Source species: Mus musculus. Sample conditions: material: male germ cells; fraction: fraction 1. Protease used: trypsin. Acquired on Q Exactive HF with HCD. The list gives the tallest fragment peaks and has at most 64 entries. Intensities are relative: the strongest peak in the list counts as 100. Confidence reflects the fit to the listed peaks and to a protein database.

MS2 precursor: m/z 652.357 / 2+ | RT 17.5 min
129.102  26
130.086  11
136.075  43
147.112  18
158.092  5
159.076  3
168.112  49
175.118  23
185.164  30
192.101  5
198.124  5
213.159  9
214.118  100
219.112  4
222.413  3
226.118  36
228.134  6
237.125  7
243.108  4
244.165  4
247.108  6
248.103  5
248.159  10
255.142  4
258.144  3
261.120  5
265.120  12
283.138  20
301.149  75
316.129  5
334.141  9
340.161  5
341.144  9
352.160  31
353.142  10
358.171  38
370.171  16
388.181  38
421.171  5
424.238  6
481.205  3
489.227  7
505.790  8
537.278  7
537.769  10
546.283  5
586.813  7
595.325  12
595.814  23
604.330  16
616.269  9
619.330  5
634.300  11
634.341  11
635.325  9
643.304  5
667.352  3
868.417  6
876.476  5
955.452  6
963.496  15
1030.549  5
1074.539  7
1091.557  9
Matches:
1) IVQSEKEELTK (secure)
Calculated mass: 1302.7031 Da; Share of listed intensity explained: 21%; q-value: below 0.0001; Protein: Golgin subfamily A member 4 (Golga4, Q91VW5); Organism: Mus musculus; Measured neutral mass: 1302.699 Da; Order taken from the database: E5-K6, E7-L9
Peak annotations: 129.102 is y1-H2O+ | 130.086 is y1-NH3+ | 147.112 is y1+ | 185.164 is a2+ | 213.159 is b2+ | 248.159 is y2+ | 537.278 is y9-H2O++ | 537.769 is y9-NH3++ | 546.283 is y9++ | 586.813 is y10-H2O++ | 595.814 is y10++ | 619.330 is y5+ | 876.476 is y7+ | 963.496 is y8+ | 1074.539 is y9-NH3+ | 1091.557 is y9+